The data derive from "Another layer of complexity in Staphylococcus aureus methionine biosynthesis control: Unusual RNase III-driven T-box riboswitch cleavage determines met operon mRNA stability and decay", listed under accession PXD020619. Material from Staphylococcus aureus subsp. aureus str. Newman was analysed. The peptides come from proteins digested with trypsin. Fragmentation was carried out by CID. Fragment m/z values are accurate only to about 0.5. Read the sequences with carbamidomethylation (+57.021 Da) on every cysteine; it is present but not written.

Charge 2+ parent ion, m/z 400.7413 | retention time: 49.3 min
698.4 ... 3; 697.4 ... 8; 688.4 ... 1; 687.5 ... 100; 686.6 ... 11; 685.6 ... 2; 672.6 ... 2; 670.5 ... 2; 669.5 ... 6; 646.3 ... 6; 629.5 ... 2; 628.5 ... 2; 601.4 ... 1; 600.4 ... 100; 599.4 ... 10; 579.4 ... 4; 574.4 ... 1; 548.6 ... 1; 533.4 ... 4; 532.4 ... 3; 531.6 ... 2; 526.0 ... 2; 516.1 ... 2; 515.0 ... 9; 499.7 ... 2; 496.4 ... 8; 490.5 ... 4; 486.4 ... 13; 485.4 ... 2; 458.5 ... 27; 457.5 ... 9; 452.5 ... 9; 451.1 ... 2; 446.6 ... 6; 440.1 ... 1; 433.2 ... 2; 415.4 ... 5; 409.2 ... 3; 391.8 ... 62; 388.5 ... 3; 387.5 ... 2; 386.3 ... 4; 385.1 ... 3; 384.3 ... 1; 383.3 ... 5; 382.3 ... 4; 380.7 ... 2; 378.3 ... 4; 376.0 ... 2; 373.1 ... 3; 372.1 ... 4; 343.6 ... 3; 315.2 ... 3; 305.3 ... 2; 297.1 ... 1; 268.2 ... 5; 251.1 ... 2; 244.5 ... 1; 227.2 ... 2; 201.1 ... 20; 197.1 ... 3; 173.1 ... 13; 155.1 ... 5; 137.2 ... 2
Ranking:
1. ISNAFLK(+8)	0.99
PTMs: a heavy SILAC label on K7
Elemental formula: C31[13C]6H61N7[15N]2O10
Calculated monoisotopic mass: 799.4683 Da
Intensity explained: 64%
Protein match: Uncharacterized protein (NWMN_0948, A0A0H3KFN5)
Protein positions: 121-127
Stretches of unproven order: none
Fragment assignments: a2+ at 173.1 | b2+ at 201.1 | y2+ at 268.2 | b3+ at 315.2 | b4+ at 386.3 | p-H2O++ at 391.8 | y3+ at 415.4 | y4+ at 486.4 | b5+ at 533.4 | y5+ at 600.4 | y5+ isotope at 601.4 | b6-NH3+ at 629.5 | b6+ at 646.3 | y6-H2O+ at 669.5 | y6+ at 687.5 | y6+ isotope at 688.4